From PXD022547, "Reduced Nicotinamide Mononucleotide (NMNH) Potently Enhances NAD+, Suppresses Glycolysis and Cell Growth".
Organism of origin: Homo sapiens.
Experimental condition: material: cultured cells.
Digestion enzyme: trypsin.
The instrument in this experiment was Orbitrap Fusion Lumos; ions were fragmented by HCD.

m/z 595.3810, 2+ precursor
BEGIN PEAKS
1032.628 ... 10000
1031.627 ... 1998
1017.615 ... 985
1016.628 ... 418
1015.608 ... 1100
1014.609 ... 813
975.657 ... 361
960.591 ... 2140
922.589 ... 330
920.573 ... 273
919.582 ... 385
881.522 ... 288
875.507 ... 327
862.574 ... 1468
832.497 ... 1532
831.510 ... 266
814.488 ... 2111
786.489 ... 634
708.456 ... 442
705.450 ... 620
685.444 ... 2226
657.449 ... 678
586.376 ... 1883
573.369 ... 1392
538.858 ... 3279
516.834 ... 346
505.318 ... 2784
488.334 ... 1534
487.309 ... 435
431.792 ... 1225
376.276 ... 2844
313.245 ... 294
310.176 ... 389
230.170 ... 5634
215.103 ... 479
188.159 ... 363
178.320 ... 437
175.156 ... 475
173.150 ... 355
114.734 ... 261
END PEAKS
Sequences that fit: {"[+229.1629]-VGTVVEK[+229.1629]": "35%"}
Measured neutral mass: 1188.747 Da
Annotation: y1 +K[+229.1629] 376.28, y2 +E 505.32, b3 +[+229.1629]-VGT 487.31, b4 +V 586.38, b5 +V 685.44, b6 +E 814.49, y5-H2O 786.49, a5 657.45, cleaved tag 230.17